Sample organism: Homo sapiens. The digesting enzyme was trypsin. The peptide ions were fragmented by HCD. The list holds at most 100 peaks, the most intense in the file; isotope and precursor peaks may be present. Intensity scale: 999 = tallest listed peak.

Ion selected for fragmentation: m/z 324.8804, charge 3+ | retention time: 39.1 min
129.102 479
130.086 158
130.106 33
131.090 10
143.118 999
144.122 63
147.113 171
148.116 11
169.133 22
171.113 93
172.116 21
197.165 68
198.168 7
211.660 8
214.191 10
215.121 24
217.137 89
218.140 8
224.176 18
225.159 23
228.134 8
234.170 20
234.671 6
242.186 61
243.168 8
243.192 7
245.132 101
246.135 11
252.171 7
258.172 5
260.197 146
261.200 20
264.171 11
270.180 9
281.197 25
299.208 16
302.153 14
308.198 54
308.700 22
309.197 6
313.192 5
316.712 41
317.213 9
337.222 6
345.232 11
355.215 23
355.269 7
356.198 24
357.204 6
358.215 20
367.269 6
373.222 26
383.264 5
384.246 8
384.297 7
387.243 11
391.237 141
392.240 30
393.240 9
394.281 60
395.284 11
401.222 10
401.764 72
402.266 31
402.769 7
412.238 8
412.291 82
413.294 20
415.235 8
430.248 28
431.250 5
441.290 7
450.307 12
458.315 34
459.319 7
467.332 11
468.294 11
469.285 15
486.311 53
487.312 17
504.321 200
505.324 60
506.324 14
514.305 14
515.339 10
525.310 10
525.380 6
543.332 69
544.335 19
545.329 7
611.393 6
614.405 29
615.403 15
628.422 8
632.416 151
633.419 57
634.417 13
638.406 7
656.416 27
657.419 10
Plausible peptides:
1. GLGLKIMLK (high)
Modified residues: none; Molecular formula: C45H85N11O10S; Precursor error: -0.8 ppm; Bonds covered: 7 of 8; Source protein: Sorbitol dehydrogenase (SORD, Q00796); Protein positions: 341-349; Species: Homo sapiens; Precursor neutral mass: 971.619 Da; Residues whose order the peaks leave open: G1-L2
Annotated peaks:
* 129.102 = y1-H2O
* 130.086 = y1-NH3
* 130.106 = y1-H2O isotope
* 131.090 = y1-NH3 isotope
* 143.118 = a2
* 144.122 = a2 isotope
* 147.113 = y1
* 148.116 = y1 isotope
* 171.113 = b2
* 172.116 = b2 isotope
* 217.137 = internal-IM-CO
* 218.140 = internal-IM-CO isotope
* 228.134 = b3
* 242.186 = y2-H2O
* 243.168 = y2-NH3
* 243.192 = y2-H2O isotope
* 245.132 = internal-IM
* 246.135 = internal-IM isotope
* 260.197 = y2
* 261.200 = y2 isotope
* 299.208 = internal-GLK
* 308.198 = y5-NH3++
* 308.700 = y5-NH3++ isotope
* 316.712 = y5++
* 317.213 = y5++ isotope
* 355.269 = internal-LKI
* 358.215 = internal-IML
* 391.237 = y3
* 392.240 = y3 isotope
* 393.240 = y3 2nd isotope
* 401.764 = y7++
* 402.266 = y7++ isotope
* 402.769 = y7++ 2nd isotope
* 412.291 = internal-LGLK
* 413.294 = internal-LGLK isotope
* 486.311 = y4-H2O
* 487.312 = y4-H2O isotope
* 504.321 = y4
* 505.324 = y4 isotope
* 506.324 = y4 2nd isotope
* 632.416 = y5
* 633.419 = y5 isotope
* 634.417 = y5 2nd isotope